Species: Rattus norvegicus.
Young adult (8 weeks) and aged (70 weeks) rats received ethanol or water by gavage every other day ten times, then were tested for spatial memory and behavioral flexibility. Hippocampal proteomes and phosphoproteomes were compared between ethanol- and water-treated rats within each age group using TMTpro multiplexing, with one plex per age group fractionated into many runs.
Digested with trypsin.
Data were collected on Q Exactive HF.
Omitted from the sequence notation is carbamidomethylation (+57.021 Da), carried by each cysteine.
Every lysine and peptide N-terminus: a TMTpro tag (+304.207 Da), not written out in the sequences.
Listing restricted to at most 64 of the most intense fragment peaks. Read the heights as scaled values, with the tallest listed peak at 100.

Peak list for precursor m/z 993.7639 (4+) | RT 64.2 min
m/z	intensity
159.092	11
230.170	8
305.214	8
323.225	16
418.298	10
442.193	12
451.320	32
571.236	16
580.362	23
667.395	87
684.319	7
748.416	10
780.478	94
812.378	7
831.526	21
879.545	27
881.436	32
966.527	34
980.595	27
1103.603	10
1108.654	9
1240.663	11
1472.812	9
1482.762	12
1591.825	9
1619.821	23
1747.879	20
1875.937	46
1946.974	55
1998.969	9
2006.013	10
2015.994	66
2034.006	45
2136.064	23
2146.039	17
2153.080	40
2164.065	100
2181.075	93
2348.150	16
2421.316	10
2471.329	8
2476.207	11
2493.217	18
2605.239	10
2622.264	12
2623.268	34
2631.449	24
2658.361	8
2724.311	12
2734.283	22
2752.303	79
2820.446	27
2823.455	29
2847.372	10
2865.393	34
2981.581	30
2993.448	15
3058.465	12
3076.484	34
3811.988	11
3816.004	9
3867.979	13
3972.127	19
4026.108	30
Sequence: SQVEQLNHQNHQQASFPSQEELQTVISEK, 99%
PTMs: only the fixed ones; Molecular formula: C158[13C]14H273N45[15N]4O58; Error: -0.1 ppm; Explained intensity: 65%; Bonds covered: 19 of 28; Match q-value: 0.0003; Protein match: Kinectin 1 (Ktn1, A0A8I6A4W2); Position in protein: 950-978; Species: Rattus norvegicus; Observed mass: 3971.026 Da; Order not shown by the fragments: S1-E4, Q5-N7, Q9-N10, P17-Q19, E21-L22
What each peak is: 305.21 [whole tag], 442.19 [internal PSQE], 451.32 [y1], 571.24 [internal PSQEE], 580.36 [y2], 667.40 [y3], 684.32 [internal PSQEEL], 748.42 [b4], 780.48 [y4], 879.55 [y5], 980.60 [y6], 1103.60 [b7], 1108.65 [y7], 1240.66 [b8], 1482.76 [b10], 1591.83 [a11], 1619.82 [b11], 1747.88 [b12], 1875.94 [b13], 1946.97 [b14], 2006.01 [a15], 2015.99 [b15-H2O], 2034.01 [b15], 2153.08 [a16], 2164.07 [b16-NH3], 2181.08 [b16], 2348.15 [b18-NH3], 2476.21 [b19-NH3], 2493.22 [b19], 2605.24 [b20-NH3], 2622.26 [b20], 2623.27 [b20 M+1], 2734.28 [b21-NH3], 2847.37 [b22-NH3], 3076.48 [b24-NH3]